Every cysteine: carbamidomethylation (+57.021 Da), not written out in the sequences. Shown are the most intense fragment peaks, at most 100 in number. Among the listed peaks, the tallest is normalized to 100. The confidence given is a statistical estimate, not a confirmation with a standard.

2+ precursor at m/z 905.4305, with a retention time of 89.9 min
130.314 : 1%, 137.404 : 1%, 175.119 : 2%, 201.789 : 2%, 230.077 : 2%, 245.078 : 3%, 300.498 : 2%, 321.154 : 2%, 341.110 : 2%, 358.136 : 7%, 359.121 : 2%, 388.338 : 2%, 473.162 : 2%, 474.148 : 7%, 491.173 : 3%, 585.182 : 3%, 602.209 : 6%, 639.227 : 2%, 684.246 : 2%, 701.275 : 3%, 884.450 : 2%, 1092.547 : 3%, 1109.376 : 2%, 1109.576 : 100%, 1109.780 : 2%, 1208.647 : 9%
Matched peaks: [(175.119, "y1 +R"), (1109.576, "y9"), (1208.647, "y10 +V"), (245.078, "b2 +DE"), (359.121, "b3 +N"), (474.148, "b4 +D"), (602.209, "b5 +Q"), (701.275, "b6 +V"), (321.154, "y2-NH3"), (1092.547, "y9-NH3"), (341.110, "b3-H2O"), (585.182, "b5-NH3"), (684.246, "b6-NH3"), (230.077, "int ND"), (358.136, "int NDQ")]
Top hit: DENDQVPQFSQAIYR
Conf.: very strong, 99%
Calculated monoisotopic mass: 1808.8329 Da; Explained intensity: 88%; Bonds covered: 6 of 14; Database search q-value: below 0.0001; Order not shown by the fragments: D1-E2, P7-Y14

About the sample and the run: The analysed material came from Mus musculus. Peptides were produced with trypsin as the protease. Measured on Q Exactive (HCD).